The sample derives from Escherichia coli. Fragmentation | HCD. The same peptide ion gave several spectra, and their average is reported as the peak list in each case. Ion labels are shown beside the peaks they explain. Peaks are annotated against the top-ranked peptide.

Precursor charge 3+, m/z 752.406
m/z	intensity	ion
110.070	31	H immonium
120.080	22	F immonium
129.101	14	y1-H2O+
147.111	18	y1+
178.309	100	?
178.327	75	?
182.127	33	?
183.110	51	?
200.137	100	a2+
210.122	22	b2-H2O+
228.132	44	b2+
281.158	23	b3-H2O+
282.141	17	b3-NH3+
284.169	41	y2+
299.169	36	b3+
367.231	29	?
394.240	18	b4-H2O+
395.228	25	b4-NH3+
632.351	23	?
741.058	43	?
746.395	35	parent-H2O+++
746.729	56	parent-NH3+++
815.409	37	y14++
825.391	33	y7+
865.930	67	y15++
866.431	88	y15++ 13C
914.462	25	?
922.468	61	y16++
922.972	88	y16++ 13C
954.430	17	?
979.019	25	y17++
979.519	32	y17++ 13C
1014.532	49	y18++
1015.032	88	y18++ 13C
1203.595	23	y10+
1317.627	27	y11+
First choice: QVALLTAQINHLQGHFAEHK, probability 99%
Mods: none; Molecular formula: C101H159N31O28; Bonds covered: 10 of 19; From protein: Small ribosomal subunit protein uS15 (rpsO, P0ADZ4); Residues: 28-47; Residues the ladder does not order: Q1-V2, A7-I9, H11-Q13, G14-E18